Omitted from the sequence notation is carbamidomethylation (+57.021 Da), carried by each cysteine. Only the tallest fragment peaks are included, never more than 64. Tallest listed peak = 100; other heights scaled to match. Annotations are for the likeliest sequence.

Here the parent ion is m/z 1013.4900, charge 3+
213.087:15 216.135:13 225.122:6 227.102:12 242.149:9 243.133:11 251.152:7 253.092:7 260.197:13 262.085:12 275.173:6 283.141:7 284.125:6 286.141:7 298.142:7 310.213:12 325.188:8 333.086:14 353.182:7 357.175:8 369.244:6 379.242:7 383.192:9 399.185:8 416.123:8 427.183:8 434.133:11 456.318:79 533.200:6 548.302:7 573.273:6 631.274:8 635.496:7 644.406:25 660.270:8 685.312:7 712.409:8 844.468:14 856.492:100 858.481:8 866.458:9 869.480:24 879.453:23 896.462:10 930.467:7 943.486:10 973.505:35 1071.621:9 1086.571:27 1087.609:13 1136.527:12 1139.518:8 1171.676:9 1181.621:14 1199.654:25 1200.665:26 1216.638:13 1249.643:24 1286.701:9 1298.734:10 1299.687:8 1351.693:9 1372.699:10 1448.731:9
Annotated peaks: 260.20 is y2, 262.09 is b2, 310.21 is int IPV, 333.09 is int CGD, 416.12 is b4-H2O, 434.13 is b4, 456.32 is y4, 533.20 is b5, 712.41 is y6-NH3, 844.47 is y7, 973.51 is y8, 1086.57 is y9, 1199.65 is y10, 1200.67 is y10 iso1, 1298.73 is y11
Best match: TCGDVLDN(+0.98)LKGDCYQVLIEDCIPVLK
Est. probability: 40%
Also possible: TCGDVLDNLKGDCYQ(+0.98)VLIEDCIPVLK (30%); TCGDVLDNLKGDCYQVLIEDCIPVLK via the M+1 peak (15%)
Observed mass: 3037.448 Da

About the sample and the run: organism=Homo sapiens. The sample: material: colon mucosa biopsy (sigmoid); clinical group: healthy control; method: nanoLC C18, Q Exactive Plus, positive DDA, label-free. The digesting enzyme was trypsin. Peptide fragmentation: HCD.